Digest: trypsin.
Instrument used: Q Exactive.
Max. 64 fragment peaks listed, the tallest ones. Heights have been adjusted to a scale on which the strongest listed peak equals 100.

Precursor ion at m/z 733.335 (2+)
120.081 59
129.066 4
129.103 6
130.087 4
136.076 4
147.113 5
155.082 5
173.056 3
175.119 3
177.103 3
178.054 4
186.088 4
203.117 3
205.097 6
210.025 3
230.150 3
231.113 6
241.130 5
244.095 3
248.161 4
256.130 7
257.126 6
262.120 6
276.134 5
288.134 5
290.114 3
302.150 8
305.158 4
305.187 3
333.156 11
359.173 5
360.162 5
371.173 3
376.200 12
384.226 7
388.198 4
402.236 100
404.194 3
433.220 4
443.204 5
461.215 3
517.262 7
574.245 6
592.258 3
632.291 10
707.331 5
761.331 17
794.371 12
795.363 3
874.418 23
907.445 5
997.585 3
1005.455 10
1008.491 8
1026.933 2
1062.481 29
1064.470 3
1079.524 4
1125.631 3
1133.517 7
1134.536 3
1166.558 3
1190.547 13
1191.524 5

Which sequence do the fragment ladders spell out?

Precursor record: m/z 733.335 | charge 2+ | neutral mass 1464.655 Da.

y ions, from the C-terminus, starting at water plus a proton (19.018):
y1 147.113: +128.095 = K
y2 248.161: +101.048 = T
y4 402.236: +154.075 = a mass that would fit G + P
y5 517.262: +115.026 = D
y6 632.291: +115.029 = D
y7 761.331: +129.040 = E
y8 874.418: +113.087 = L/I
y9 1005.455: +131.037 = M
y10 1062.481: +57.026 = G
y11 1133.517: +71.036 = A
y12 1190.547: +57.030 = G
From the last y ion to the intact peptide (MH+): 275.12 = a mass that would fit F + Q, or K + M(+15.99)

From a start of one proton (1.007), the b ions read from the N-terminal end:
b(n) 129.066: +128.059 = a mass that would fit Q, or A + G
b(n) 276.134: +147.068 = F
b(n) 333.156: +57.022 = G
b(n) 404.194: +71.038 = A
b(n) 461.215: +57.021 = G
b(n) 592.258: +131.043 = M

Combined: {128.059}FGAGMLEDD{154.075}TK. These steps give only the mass of each gap. Leu and Ile weigh the same, so both are written L.

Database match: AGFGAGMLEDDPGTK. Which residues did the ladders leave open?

128.059 = AG (calculated 128.059)
154.075 = PG (calculated 154.074)
Total: 1464.655 Da calculated, 1464.655 Da from the precursor.

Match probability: 0.99
Explained peaks:
mz,ion
402.24,y4
120.08,imm. F
1062.48,y10
874.42,y8
761.33,y7
1190.55,y12
376.20,a5
333.16,b4
1005.46,y9
632.29,y6
1133.52,y11
517.26,y5
256.13,PGT internal
384.23,y4-H2O
262.12,GFG internal
129.10,y1-H2O
574.25,b7-H2O
205.10,GF internal
155.08,PG internal
147.11,y1
276.13,b3
443.20,b6-H2O
186.09,GAG internal
129.07,b2
248.16,y2
433.22,a6
130.09,y1-NH3
177.10,GF-CO internal
461.22,b6
592.26,b7
230.15,y2-H2O
404.19,b5
Likely co-fragmented peptide: DGAGSATLSMAMAGAR, 2+, precursor 733.84. Ions: b2 173.06, y1 175.12, b3 244.10, y7 707.33, y8 794.37, y9 907.45